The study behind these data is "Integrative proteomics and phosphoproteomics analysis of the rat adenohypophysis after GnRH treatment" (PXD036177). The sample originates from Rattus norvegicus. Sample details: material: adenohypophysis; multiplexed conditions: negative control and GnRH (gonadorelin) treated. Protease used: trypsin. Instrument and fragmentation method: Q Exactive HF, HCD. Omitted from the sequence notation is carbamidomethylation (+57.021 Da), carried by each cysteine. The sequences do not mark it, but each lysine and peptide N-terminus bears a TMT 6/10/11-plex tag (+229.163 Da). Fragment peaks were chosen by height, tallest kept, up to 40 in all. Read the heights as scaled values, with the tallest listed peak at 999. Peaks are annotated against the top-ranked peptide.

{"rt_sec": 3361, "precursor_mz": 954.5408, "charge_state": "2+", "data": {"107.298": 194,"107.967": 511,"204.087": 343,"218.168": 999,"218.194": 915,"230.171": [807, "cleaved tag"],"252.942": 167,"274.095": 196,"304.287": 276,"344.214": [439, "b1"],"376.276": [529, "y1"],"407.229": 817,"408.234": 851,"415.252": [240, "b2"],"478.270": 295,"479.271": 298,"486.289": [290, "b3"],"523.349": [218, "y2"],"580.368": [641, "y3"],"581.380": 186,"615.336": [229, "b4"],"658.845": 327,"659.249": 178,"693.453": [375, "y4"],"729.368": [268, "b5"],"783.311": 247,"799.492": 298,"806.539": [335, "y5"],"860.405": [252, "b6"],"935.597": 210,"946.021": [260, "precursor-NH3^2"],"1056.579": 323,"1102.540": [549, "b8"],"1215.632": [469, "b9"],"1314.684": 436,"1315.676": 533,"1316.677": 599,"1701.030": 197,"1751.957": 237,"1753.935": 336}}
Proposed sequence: NAAENMLEILGFK (confident)
Molecular formula: C80[13C]8H144N18[15N]2O24S; Theoretical neutral mass: 1907.0592 Da; Error: +4.1 ppm; Share of listed intensity explained: 37%; Bond coverage: 11 of 12; Protein's organism: Rattus norvegicus; Observed mass: 1907.067 Da